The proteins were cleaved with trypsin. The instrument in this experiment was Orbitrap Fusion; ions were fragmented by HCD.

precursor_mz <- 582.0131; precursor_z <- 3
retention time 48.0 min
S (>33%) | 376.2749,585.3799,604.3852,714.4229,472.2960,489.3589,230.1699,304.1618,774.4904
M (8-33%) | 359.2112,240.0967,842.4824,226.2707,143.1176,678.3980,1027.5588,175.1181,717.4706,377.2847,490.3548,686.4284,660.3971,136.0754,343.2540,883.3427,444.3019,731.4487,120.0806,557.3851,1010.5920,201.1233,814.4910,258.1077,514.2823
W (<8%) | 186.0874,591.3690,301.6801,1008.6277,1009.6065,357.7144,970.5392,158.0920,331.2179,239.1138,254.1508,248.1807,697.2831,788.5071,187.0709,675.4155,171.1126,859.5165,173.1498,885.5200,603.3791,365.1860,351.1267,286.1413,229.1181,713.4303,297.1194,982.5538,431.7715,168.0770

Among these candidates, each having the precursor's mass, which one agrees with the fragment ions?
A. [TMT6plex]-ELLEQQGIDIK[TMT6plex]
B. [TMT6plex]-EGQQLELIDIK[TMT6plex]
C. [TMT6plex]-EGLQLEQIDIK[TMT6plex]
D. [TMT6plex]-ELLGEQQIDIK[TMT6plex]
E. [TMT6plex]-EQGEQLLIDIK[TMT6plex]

Pick A, [TMT6plex]-ELLEQQGIDIK[TMT6plex]. Ion types: b and y; matched: 12 for A, 6 for B, 6 for C, 8 for D and 6 for E.

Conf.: 99%
Assignments:
y1	376.2749
y2	489.3589
y3	604.3852
y4	717.4706
y5	774.4904
b1	359.2112
b2	472.2960
b3	585.3799
b4	714.4229
b5	842.4824
b6	970.5392
b7	1027.5588
y6-NH3	885.5200
a1	331.2179
a2	444.3019
a3	557.3851
a4	686.4284
a5	814.4910
internal GI-CO	143.1176
internal QG-CO	158.0920
internal GI	171.1126
internal QG	186.0874
internal ID-CO	201.1233
internal ID	229.1181
internal EQ-H2O	240.0967
internal EQ	258.1077
internal GID	286.1413
whole tag	230.1699